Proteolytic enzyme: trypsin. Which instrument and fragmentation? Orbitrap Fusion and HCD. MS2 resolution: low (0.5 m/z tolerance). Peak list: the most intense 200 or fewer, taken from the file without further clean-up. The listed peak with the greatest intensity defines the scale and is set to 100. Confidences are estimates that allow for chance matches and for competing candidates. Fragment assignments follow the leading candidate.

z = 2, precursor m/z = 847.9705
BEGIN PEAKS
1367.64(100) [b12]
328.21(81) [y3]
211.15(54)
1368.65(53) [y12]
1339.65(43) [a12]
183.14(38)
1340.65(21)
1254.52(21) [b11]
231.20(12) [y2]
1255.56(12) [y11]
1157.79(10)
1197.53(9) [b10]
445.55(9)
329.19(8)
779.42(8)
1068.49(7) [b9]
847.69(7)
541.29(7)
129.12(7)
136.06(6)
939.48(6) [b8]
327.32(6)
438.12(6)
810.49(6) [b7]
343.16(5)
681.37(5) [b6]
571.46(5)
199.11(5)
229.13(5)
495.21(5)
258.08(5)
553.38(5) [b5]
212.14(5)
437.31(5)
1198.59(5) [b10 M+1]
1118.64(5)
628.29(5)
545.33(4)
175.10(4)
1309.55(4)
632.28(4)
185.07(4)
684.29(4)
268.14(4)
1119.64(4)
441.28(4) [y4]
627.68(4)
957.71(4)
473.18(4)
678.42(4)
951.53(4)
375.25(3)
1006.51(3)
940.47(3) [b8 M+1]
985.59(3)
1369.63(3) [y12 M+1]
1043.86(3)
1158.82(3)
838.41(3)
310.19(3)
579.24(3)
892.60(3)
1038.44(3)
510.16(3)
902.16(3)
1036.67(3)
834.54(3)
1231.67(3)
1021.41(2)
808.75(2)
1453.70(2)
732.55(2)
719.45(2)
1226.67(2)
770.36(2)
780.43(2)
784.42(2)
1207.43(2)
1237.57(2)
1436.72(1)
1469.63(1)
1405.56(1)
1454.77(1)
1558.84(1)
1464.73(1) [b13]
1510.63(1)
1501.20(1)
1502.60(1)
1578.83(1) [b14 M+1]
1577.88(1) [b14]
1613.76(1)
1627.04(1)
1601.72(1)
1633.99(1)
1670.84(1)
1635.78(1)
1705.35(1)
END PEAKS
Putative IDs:
1) GIRLLQEEEEGLPLV - very strong
Modified residues: none
Theoretical neutral mass: 1693.9251 Da
Error: +0.8 ppm
Explained intensity: 51%
Order taken from the database: G1-R3